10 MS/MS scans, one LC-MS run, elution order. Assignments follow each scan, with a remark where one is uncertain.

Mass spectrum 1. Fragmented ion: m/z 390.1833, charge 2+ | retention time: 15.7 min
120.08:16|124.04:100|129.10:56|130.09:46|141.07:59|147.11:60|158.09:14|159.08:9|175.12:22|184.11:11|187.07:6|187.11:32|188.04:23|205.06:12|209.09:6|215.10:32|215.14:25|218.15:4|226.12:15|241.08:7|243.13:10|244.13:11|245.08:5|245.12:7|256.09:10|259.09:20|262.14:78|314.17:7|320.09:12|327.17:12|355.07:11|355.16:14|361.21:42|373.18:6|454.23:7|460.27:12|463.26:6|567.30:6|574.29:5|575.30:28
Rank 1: GM[Oxidation]DVVDK 0.99
Chemical formula: C31H54N8O13S
Share of listed intensity explained: 51%
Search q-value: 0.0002
Matched peaks: 129.10 -> y1-H2O, 130.09 -> y1-NH3, 141.07 -> b2-CH4SO, 147.11 -> y1, 205.06 -> b2, 244.13 -> y2-H2O, 256.09 -> b3-CH4SO, 262.14 -> y2, 314.17 -> int DVV, 320.09 -> b3, 361.21 -> y3, 454.23 -> b5-CH4SO, 460.27 -> y4, 575.30 -> y5

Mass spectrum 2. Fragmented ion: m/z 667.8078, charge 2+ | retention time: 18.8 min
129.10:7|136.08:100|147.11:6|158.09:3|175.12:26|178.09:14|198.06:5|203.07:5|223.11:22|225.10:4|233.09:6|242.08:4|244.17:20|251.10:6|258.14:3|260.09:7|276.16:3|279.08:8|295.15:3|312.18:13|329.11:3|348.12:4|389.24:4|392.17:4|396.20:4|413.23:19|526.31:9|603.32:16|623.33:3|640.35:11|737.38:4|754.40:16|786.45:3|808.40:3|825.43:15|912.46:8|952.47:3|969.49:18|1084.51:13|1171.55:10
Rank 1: YSDGSANNLTHR 0.99
Chemical formula: C54H83N19O21
Share of listed intensity explained: 77%
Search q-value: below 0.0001
Source protein: Ribonucleoside-diphosphate reductase (nrdA, B4EZ31)
Position in protein: 531-542
Matched peaks: 136.08 -> Imm-Y, 158.09 -> y1-NH3, 175.12 -> y1, 203.07 -> int SD, 223.11 -> a2, 233.09 -> b2-H2O, 242.08 -> int SDG-H2O, 251.10 -> b2, 260.09 -> int SDG, 295.15 -> y2-NH3, 312.18 -> y2, 348.12 -> b3-H2O, 396.20 -> y3-NH3, 413.23 -> y3, 526.31 -> y4, 623.33 -> y5-NH3, 640.35 -> y5, 737.38 -> y6-NH3, 754.40 -> y6, 808.40 -> y7-NH3, 825.43 -> y7, 912.46 -> y8, 952.47 -> y9-NH3, 969.49 -> y9, 1084.51 -> y10, 1171.55 -> y11

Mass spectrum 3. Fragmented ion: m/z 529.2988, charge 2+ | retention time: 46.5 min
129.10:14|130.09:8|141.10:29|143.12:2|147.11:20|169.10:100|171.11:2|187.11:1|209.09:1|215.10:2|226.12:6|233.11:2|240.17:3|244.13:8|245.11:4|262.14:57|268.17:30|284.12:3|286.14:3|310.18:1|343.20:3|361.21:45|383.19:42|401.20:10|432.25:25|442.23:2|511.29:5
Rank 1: LGGVLLDNEK 0.60
Matched peaks: 129.10 -> y1-H2O, 130.09 -> y1-NH3, 143.12 -> a2, 147.11 -> y1, 171.11 -> b2

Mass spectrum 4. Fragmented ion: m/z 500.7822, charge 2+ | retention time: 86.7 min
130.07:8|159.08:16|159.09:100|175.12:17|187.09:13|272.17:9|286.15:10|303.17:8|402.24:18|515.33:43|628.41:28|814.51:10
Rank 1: DAWIIVQR 0.99
Chemical formula: C46H73N13O12
Share of listed intensity explained: 86%
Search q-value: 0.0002
Source protein: hydrogenase (acceptor) (hybC, B4F2X0)
Position in protein: 52-59
Matched peaks: 159.08 -> a2, 159.09 -> Imm-W, 175.12 -> y1, 286.15 -> y2-NH3, 303.17 -> y2, 402.24 -> y3, 515.33 -> y4, 628.41 -> y5

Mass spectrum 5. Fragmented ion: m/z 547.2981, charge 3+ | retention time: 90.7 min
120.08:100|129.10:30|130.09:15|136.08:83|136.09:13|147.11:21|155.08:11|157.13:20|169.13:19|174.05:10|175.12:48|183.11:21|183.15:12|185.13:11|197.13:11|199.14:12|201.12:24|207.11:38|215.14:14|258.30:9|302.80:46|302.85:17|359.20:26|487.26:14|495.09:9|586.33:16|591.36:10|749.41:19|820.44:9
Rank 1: ALGPEPIAAAYVQPSR 0.90
Chemical formula: C74H118N20O22
Share of listed intensity explained: 36%
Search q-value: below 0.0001
Source protein: Glycine--tRNA ligase alpha subunit (glyQ, B4EZ94)
Position in protein: 48-63
Matched peaks: 136.08 -> Imm-Y, 157.13 -> a2, 175.12 -> y1, 185.13 -> b2, 359.20 -> y3, 487.26 -> y4, 586.33 -> y5, 749.41 -> b8, 820.44 -> y7

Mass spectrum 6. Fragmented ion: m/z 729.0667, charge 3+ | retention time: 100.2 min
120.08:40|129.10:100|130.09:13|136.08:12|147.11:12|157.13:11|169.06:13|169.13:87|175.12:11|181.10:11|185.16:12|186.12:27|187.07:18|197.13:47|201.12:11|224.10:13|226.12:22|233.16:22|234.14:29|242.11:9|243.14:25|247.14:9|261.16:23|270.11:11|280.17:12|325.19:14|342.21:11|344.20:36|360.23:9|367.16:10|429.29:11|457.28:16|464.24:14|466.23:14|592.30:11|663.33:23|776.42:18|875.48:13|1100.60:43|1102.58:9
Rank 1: EGTPVFLVGGKPQVLAQTESK 0.90
Chemical formula: C98H161N25O31
Share of listed intensity explained: 58%
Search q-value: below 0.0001
Source protein: UDP-N-acetyl-D-mannosaminuronic acid transferase (wecG, B4F1W8)
Position in protein: 106-126
Matched peaks: 120.08 -> Imm-F, 129.10 -> y1-H2O, 130.09 -> y1-NH3, 147.11 -> y1, 169.06 -> b2-H2O, 187.07 -> b2, 234.14 -> y2, 243.14 -> int GGK, 270.11 -> b3-H2O, 325.19 -> int PQV, 342.21 -> int VGGK, 344.20 -> int PVF, 360.23 -> int VFL, 367.16 -> b4-H2O, 457.28 -> int PVFL, 464.24 -> y4, 466.23 -> b5-H2O, 592.30 -> y5, 663.33 -> y6, 776.42 -> y7, 875.48 -> y8, 1100.60 -> y10

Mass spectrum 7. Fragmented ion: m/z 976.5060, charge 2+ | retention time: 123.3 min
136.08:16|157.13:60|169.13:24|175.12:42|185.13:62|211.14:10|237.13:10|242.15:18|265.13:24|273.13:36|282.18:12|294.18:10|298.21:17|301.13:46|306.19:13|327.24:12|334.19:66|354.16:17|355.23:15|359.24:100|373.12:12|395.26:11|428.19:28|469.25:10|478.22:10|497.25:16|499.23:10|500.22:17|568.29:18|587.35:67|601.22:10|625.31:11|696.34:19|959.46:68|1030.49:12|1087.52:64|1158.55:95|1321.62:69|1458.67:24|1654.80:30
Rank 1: AIIPVHYAGAPC[Carbamidomethyl]DLDALR 0.99
Chemical formula: C87H138N24O25S
Share of listed intensity explained: 80%
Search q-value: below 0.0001
Source protein: UDP-4-amino-4-deoxy-L-arabinose--oxoglutarate aminotransferase (arnB, B4ETL5)
Position in protein: 124-141
Matched peaks: 136.08 -> Imm-Y, 157.13 -> a2, 175.12 -> y1, 185.13 -> b2, 211.14 -> int IP, 237.13 -> int VH, 273.13 -> int HY-CO, 298.21 -> b3, 301.13 -> int HY, 334.19 -> int PVH, 359.24 -> y3, 373.12 -> int PC[Carbamidomethyl]D, 395.26 -> b4, 497.25 -> int PVHY, 568.29 -> int PVHYA, 587.35 -> y5, 601.22 -> int PC[Carbamidomethyl]DLD, 625.31 -> int PVHYAG, 959.46 -> y8, 1030.49 -> y9, 1087.52 -> y10, 1158.55 -> y11, 1321.62 -> y12, 1458.67 -> y13, 1654.80 -> y15

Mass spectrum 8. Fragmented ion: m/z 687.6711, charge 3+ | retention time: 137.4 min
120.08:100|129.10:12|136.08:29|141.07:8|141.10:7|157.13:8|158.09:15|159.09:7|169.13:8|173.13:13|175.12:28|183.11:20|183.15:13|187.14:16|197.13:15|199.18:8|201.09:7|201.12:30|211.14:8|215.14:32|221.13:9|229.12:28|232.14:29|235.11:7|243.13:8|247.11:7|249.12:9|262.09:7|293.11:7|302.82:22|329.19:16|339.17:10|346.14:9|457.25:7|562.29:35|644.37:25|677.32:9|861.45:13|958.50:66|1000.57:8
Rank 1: LDFTIDFNHPAIDASTQR 0.90
Chemical formula: C91H137N25O30
Share of listed intensity explained: 58%
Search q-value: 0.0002
Source protein: UDP-3-O-acyl-N-acetylglucosamine deacetylase (lpxC, B4F105)
Position in protein: 155-172
Matched peaks: 120.08 -> Imm-F, 158.09 -> y1-NH3, 175.12 -> y1, 187.14 -> int TI-CO, 197.13 -> int TI-H2O, 201.12 -> a2, 215.14 -> int TI, 221.13 -> int FT-CO, 229.12 -> b2, 249.12 -> int FT, 339.17 -> y6²⁺, 562.29 -> y5, 677.32 -> y6, 861.45 -> y8, 958.50 -> y9

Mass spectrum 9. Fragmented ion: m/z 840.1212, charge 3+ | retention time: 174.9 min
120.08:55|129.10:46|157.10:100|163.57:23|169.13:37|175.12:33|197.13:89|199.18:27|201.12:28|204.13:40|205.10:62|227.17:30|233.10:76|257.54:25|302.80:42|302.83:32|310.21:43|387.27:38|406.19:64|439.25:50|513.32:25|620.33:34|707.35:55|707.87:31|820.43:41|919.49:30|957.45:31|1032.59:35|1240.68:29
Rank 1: TMVDDLKNQLGSAIIVLSTISDGK 0.90
Chemical formula: C108H188N28O38S
Share of listed intensity explained: 39%
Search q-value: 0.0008
Source protein: Alanine--tRNA ligase (alaS, B4EUV7)
Position in protein: 788-811
Matched peaks: 129.10 -> y1-H2O, 204.13 -> y2, 205.10 -> a2, 233.10 -> b2, 406.19 -> y4, 620.33 -> y6, 707.35 -> y7, 820.43 -> y8, 919.49 -> y9, 1032.59 -> y10

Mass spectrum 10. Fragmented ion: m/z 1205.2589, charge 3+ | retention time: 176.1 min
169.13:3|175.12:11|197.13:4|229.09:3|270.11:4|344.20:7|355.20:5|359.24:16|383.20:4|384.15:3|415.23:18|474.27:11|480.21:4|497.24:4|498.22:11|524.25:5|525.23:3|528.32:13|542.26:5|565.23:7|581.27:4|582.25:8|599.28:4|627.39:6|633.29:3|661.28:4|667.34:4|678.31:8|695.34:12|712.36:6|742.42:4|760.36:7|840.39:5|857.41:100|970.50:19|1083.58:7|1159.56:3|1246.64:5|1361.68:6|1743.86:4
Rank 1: EANNLGIPVFAIVDTNSDPDGIDYIIPGNDDAIR 0.90
Chemical formula: C158H245N41O56
Share of listed intensity explained: 87%
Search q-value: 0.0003
Source protein: Small ribosomal subunit protein uS2 (rpsB, B4F2D3)
Position in protein: 175-208
Matched peaks: 169.13 -> int PV-CO, 175.12 -> y1, 197.13 -> int PV, 229.09 -> int NN, 270.11 -> int PDG, 344.20 -> int PVF, 359.24 -> y3, 384.15 -> int PGND, 415.23 -> int PVFA, 474.27 -> y4, 498.22 -> int PDGID, 524.25 -> b5-H2O, 525.23 -> b5-NH3, 528.32 -> int PVFAI, 542.26 -> b5, 581.27 -> b6-H2O, 582.25 -> b6-NH3, 599.28 -> b6, 627.39 -> int PVFAIV, 661.28 -> int PDGIDY, 695.34 -> b7-NH3, 712.36 -> b7, 760.36 -> y7, 840.39 -> y8-NH3, 857.41 -> y8, 970.50 -> y9, 1083.58 -> y10, 1246.64 -> y11, 1361.68 -> y12, 1743.86 -> y16

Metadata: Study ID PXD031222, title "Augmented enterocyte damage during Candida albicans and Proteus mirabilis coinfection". The study covers Candida albicans and Proteus mirabilis HI4320. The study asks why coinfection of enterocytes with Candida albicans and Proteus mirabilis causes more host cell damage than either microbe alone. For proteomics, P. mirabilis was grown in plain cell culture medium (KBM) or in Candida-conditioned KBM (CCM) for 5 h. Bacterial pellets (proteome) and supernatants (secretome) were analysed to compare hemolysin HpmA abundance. Cleaved with trypsin. Instrument | Q Exactive HF.